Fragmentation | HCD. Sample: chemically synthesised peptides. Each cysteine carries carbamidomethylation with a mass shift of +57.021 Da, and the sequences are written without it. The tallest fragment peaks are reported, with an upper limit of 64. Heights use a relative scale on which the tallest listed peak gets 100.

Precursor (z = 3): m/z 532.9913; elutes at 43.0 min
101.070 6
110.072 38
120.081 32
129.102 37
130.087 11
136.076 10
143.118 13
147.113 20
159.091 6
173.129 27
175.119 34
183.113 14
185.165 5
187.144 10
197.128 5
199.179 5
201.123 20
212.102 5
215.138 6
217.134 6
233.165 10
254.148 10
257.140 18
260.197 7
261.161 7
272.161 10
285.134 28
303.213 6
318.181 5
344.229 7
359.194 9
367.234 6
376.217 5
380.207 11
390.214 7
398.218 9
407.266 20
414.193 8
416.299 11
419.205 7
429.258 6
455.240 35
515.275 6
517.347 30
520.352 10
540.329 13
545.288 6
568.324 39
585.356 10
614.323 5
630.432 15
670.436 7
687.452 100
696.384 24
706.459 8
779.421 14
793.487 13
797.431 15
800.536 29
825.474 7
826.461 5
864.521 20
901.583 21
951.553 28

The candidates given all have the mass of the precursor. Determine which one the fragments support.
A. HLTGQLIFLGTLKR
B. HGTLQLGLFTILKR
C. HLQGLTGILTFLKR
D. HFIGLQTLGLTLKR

D - HFIGLQTLGLTLKR. Compare the matched b and y ions: 6 for A, 4 for B, 3 for C and 15 for D.

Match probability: 0.99
Labelled peaks:
y6	687.452
b5	568.324
imm(H)	110.072
b4	455.240
y1	175.119
imm(F)	120.081
y4	517.347
y7	800.536
b2	285.134
b6	696.384
y8	901.583
a2	257.140
y5	630.432
b7	797.431
b7-18	779.421
a5	540.329
b3-18	380.207
y3	416.299
internal TLG	272.161
internal TLG-18	254.148
internal FI-28	233.165
internal TL-28	187.144
b3	398.218
internal FI	261.161
b7-18^2+	390.214
y6^2+	344.229
y2	303.213
imm(Q)	101.070
internal TL	215.138
internal FIG	318.181
internal TL-18	197.128